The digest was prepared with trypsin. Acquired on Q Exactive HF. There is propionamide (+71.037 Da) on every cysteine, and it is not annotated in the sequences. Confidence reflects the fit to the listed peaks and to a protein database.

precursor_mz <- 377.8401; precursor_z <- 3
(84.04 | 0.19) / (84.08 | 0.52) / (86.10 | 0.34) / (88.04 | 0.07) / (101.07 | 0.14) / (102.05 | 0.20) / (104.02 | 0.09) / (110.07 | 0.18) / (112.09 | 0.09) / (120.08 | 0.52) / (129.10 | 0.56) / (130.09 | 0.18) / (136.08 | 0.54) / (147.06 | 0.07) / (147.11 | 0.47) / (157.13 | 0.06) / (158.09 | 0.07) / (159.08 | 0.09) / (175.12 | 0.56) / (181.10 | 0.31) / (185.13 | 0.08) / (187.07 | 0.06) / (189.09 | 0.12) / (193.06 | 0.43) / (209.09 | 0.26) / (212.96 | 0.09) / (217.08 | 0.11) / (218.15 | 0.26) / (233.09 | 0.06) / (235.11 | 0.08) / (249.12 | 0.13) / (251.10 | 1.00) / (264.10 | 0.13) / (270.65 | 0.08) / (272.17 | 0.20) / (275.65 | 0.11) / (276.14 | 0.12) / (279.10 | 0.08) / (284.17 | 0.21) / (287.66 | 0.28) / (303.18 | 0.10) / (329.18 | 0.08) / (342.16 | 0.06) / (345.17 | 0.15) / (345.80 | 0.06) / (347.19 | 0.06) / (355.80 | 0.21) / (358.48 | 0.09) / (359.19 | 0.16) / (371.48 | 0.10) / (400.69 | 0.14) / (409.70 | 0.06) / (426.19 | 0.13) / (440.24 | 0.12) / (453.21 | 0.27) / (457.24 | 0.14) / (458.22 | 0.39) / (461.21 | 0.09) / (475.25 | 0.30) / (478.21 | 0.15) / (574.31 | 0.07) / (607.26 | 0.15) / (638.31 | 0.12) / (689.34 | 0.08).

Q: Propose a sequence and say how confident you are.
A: EPSEDCKPR [99%]

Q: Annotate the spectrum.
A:
84.04,immonium E-H2O
84.08,immonium K-NH3
88.04,immonium D
102.05,a1
112.09,immonium R-NH3
158.09,y1-NH3
175.12,y1
209.09,b2-H2O
272.17,y2
287.66,y4^2
345.17,y5^2
400.69,y6-H2O^2
409.70,y6^2
453.21,y7^2
574.31,y4
689.34,y5